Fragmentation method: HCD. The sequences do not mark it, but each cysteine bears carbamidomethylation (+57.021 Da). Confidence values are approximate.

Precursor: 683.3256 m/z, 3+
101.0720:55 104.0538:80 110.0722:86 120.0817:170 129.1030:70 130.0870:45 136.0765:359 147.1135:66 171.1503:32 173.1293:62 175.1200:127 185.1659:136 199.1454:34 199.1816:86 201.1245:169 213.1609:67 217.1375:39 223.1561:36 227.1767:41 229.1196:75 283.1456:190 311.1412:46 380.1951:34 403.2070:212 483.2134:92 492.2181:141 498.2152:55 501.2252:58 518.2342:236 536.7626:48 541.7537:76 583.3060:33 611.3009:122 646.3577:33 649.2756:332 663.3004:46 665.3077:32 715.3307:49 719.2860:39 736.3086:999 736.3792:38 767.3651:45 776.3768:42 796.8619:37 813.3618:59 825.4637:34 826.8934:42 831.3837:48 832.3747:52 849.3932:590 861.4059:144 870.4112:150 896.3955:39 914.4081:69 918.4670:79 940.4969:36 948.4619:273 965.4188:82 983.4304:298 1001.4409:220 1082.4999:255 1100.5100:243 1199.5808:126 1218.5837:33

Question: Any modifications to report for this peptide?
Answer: Modifications to report: none.

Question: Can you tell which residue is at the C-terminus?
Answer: R, arginine.

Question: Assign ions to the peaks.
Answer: 175.12 (y(1)), 403.21 (y(3)), 518.23 (y(4)), 649.28 (y(5)), 736.31 (y(6)), 849.39 (y(7)), 948.46 (y(8)), 498.22 (b(4)), 611.30 (b(5)), 813.36 (b(7)), 914.41 (b(8)), 1001.44 (b(9)), 501.23 (b(9)^2), 1100.51 (b(10)), 1199.58 (b(11)), 719.29 (y(6)-NH3), 831.38 (y(7)-H2O), 1218.58 (y(11)-NH3), 767.37 (y(14)-NH3^2), 896.40 (b(8)-H2O), 983.43 (b(9)-H2O), 492.22 (b(9)-H2O^2), 1082.50 (b(10)-H2O), 541.75 (b(10)-H2O^2), 583.31 (a(5)), 171.15 (VV-CO internal), 173.13 (IS-CO internal), 185.17 (VL-CO internal), 199.15 (VV internal), 201.12 (IS internal), 213.16 (VL internal), 101.07 (Imm-Q), 104.05 (Imm-M), 110.07 (Imm-H)

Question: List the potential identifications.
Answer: MQTHISDTSVVLSMDNNR
Est. probability: 99%

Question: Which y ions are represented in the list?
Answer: y1, y3, y4, y5, y6, y7 and y8.

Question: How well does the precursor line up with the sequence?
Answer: Against the calculated m/z of 683.3227, the error is +4.2 ppm.